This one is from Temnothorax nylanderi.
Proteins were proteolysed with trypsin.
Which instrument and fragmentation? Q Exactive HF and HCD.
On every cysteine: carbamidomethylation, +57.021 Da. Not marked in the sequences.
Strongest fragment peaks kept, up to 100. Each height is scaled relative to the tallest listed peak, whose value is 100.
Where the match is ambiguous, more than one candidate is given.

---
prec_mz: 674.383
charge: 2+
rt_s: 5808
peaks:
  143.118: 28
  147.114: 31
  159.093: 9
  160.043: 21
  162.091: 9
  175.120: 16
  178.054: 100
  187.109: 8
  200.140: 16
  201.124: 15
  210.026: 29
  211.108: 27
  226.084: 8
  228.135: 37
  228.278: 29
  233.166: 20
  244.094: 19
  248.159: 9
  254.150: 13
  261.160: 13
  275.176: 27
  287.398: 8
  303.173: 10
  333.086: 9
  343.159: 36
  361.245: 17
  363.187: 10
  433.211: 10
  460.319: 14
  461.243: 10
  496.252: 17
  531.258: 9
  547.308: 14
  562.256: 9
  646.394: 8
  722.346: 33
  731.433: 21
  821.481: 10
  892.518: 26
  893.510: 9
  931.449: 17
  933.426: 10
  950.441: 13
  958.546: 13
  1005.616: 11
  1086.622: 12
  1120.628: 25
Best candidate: VQDIADFVVLTK
Confidence: 99%
Modifications: none
Share of listed intensity explained: 32%
Cleavages seen: 8 of 11
Stretches of unproven order: V1-Q2, D6-V8
Identified fragments: 147.114 y1, 248.159 y2, 361.245 y3, 460.319 y4, 821.481 y7, 892.518 y8, 1005.616 y9, 1120.628 y10, 228.135 b2, 343.159 b3, 211.108 b2-NH3, 200.140 a2, 433.211 int. ADFV, 461.243 int. DFVV